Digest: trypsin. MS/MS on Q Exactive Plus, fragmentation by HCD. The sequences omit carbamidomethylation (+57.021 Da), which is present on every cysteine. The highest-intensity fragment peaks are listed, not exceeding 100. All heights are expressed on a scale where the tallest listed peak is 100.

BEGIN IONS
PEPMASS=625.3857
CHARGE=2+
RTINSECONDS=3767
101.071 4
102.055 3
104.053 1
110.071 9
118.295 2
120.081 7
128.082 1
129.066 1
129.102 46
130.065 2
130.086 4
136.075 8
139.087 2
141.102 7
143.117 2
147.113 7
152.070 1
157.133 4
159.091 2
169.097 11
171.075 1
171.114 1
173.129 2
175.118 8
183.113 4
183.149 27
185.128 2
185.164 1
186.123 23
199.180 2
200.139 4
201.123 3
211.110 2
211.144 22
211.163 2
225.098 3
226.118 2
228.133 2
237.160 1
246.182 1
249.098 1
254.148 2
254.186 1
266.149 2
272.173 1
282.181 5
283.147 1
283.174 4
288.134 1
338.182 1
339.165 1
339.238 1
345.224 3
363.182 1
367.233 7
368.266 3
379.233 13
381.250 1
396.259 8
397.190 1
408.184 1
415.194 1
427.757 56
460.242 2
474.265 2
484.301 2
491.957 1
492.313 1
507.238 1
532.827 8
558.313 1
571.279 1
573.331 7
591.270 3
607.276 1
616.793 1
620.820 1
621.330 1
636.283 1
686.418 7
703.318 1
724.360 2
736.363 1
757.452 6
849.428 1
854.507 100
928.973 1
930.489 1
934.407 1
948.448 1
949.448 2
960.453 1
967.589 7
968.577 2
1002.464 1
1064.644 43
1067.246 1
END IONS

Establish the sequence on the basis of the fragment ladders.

The neutral mass is 1248.757 Da for the 2+ precursor at m/z 625.3857.

Here is the y series, read from the C-terminus and starting from water plus a proton (19.018):
y1 175.118: +156.100 = R
y3 345.224: +170.106 = a gap that may be A + V, or G + L/I (this step gives no order)
y4 474.265: +129.041 = E
y5 573.331: +99.066 = V
y6 686.418: +113.087 = L/I
y7 757.452: +71.034 = A
y8 854.507: +97.055 = P
y9 967.589: +113.082 = L/I
y10 1064.644: +97.055 = P
Beyond the last y ion, up to the whole peptide (MH+): 185.12 = a gap that may be G + K (this step gives no order)

b-ion ladder, read starting at the N-terminus, from a single proton (1.007):
b2 186.123: +185.116 = a gap that may be G + K (this step gives no order)
b3 283.174: +97.051 = P
b4 396.259: +113.085 = L/I

Result: <185.116>PLPALVE<170.106>R, incomplete where a mass is shown. Any L could be I.

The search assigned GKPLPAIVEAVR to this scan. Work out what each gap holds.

Gap 185.116 -> GK (185.116)
Gap 170.106 -> AV (170.106)
The peptide's calculated mass is 1248.755 Da.

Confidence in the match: confident, 99%
Marked peaks:
ion	m/z
y8	854.507
y8^2	427.757
y10	1064.644
int PL-CO	183.149
b2	186.123
int PL	211.144
y7^2	379.233
b2-NH3	169.097
y10^2	532.827
y1	175.118
b4	396.259
y6	686.418
y5	573.331
y9	967.589
y7	757.452
int LPA	282.181
b3	283.174
int AI-CO	157.133
a4	368.266
y3	345.224
immonium E	102.055
y9^2	484.301
y4	474.265
int AV-CO	143.117
b3-NH3	266.149
int AI	185.128
int AV	171.114
int KPL	339.238
int PAIV	381.250